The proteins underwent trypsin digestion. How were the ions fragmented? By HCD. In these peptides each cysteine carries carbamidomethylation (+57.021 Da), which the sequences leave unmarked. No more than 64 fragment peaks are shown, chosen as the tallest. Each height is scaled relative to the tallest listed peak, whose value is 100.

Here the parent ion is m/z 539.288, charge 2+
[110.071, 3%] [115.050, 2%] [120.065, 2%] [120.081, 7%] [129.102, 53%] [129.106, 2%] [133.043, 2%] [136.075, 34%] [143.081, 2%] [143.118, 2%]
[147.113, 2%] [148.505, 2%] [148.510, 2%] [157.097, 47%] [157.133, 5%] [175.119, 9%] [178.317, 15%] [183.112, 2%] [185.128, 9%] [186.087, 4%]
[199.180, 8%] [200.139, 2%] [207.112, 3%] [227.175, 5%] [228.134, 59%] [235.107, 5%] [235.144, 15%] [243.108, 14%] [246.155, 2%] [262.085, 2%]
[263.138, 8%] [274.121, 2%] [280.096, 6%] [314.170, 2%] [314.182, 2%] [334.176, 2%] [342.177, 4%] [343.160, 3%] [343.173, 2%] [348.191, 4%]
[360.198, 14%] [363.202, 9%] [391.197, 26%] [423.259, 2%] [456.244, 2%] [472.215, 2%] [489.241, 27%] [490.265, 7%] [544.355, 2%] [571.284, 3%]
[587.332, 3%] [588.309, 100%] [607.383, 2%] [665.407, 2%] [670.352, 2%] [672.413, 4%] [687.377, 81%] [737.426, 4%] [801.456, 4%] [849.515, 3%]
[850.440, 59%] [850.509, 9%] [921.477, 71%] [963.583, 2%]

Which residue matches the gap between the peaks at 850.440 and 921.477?
Measured gap 71.037 versus residue mass 71.037: a match to alanine (A).

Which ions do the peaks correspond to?
y1	175.119
y2	246.155
y3	360.198
y4	489.241
y5	588.309
y6	687.377
y7	850.440
y8	921.477
b1	157.097
b2	228.134
b3	391.197
b4	490.265
y3-NH3	343.173
y4-NH3	472.215
y5-NH3	571.284
y6-NH3	670.352
a1	129.102
a2	200.139
a3	363.202
int NA	186.087
int AY-CO	207.112
int AY	235.107
int YV-CO	235.144
int YV	263.138
int AYV	334.176
int VEN	343.160
Y immonium	136.075

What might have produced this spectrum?
(+43.01)-IAYVVENAR
Est. probability: 90%

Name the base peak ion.
Ion y5 is the peak at m/z 588.309: the last 5 residues (VENAR), charge 1+.

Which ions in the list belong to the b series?
b1, b2, b3 and b4.

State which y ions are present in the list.
y1, y2, y3, y4, y5, y6, y7 and y8.